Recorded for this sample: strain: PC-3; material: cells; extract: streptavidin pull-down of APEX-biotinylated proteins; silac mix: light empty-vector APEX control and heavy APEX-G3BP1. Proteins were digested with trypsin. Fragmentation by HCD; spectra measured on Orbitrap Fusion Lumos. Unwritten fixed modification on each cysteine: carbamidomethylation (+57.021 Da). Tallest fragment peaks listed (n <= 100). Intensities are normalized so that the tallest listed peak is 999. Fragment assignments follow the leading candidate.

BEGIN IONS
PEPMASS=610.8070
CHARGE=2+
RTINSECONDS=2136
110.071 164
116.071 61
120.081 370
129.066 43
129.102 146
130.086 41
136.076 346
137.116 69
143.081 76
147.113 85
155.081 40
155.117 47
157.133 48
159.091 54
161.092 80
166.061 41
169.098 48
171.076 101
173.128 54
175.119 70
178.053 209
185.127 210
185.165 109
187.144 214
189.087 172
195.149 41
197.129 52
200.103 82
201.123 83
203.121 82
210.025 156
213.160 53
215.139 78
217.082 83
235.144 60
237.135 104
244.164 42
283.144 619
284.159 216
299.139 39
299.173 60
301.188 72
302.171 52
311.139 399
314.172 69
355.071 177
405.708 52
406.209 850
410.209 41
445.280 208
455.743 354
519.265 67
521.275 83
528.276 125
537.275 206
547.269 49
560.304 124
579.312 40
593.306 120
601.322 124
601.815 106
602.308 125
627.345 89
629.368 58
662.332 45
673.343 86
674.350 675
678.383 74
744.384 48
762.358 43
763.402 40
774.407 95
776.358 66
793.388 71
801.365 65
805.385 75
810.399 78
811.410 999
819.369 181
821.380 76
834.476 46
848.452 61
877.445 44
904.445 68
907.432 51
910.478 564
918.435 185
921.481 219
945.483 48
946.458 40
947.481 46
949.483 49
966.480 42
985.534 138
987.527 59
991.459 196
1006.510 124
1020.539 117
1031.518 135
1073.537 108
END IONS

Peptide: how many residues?
Its length is 9 residues.

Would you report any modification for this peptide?
Yes. On the peptide: a heavy SILAC label on R9.

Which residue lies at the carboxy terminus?
Arginine, R.

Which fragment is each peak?
y1 +R[Label:13C(6)15N(4)] = 185.127, y3 +IF = 445.280, y4 +D = 560.304, y5 +N = 674.350, y6 +H = 811.410, y6^2+ = 406.209, y7 +V = 910.478, y7^2+ = 455.743, y8 +Y = 1073.537, y8^2+ = 537.275, b2 +FY = 311.139, b3 +V = 410.209, b4 +H = 547.269, a2 = 283.144, VH internal = 237.135, immonium H = 110.071, immonium F = 120.081, immonium Y = 136.076

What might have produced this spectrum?
FYVHNDIFR[Label:13C(6)15N(4)]
Estimated confidence: 99%
Not ruled out: none close

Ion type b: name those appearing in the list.
b2, b3 and b4.